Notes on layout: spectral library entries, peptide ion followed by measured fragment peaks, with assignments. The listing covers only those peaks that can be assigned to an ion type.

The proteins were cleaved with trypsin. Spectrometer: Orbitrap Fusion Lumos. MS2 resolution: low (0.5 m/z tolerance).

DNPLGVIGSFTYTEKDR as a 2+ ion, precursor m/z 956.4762
- 1203.62 [999] = y10
- 230.08 [879] = b2
- 480.30 [733] = b5-NH3
- 497.31 [702] = b5
- 596.38 [619] = b6
- 327.24 [614] = b3
- 1316.64 [593] = y11
- 841.98 [496] = y15++
- 175.18 [464] = y1
- 579.32 [308] = b6-NH3
- 1204.62 [282] = y10 13C
- 412.31 [252] = a4
- 912.37 [248] = y7
- 136.08 [246] = imm(Y)
- 418.27 [221] = y3
- 299.26 [212] = a3
- 1472.71 [206] = y13
- 811.50 [201] = y6
- 1146.57 [194] = y9
- 440.21 [193] = b4
- 469.28 [165] = a5
- 120.09 [152] = imm(F)
- 481.31 [150] = b5-NH3 13C
- 658.85 [150] = y11++
- 1415.64 [149] = y12
- 423.30 [145] = b4-NH3
Est. probability: 0.99